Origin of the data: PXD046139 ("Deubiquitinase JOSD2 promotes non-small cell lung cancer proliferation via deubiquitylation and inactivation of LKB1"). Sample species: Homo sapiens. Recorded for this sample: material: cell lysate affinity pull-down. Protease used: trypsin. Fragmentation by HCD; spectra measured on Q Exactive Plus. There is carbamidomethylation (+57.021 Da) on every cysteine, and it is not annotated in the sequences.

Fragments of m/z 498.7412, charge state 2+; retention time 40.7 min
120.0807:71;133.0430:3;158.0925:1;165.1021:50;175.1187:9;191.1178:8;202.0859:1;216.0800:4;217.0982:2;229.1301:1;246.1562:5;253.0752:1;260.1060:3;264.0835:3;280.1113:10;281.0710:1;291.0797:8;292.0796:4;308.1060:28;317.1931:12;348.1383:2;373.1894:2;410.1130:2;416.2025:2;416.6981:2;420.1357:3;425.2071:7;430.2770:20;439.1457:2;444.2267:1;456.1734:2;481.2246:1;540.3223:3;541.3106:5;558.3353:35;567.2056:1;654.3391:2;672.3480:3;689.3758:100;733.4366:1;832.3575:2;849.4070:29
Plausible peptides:
  FCMQLAAR (confidence 99%)
Modifications: only the fixed ones
Chemical formula: C42H69N13O11S2
Calculated mass: 995.4681 Da
Matched intensity: 80%
Bonds covered: 7 of 7
Order taken from the database: none
Peak assignments: 175.1187 is y1, 246.1562 is y2, 317.1931 is y3, 430.2770 is y4, 558.3353 is y5, 689.3758 is y6, 849.4070 is y7, 425.2071 is y7++, 308.1060 is b2, 439.1457 is b3, 567.2056 is b4, 158.0925 is y1-NH3, 229.1301 is y2-NH3, 541.3106 is y5-NH3, 672.3480 is y6-NH3, 416.6981 is y7-NH3++, 280.1113 is a2, 260.1060 is internal-MQ, 264.0835 is internal-CM-CO, 292.0796 is internal-CM, 373.1894 is internal-MQL, 420.1357 is internal-CMQ, 444.2267 is internal-MQLA, 120.0807 is Imm-F, 133.0430 is Imm-C(cam)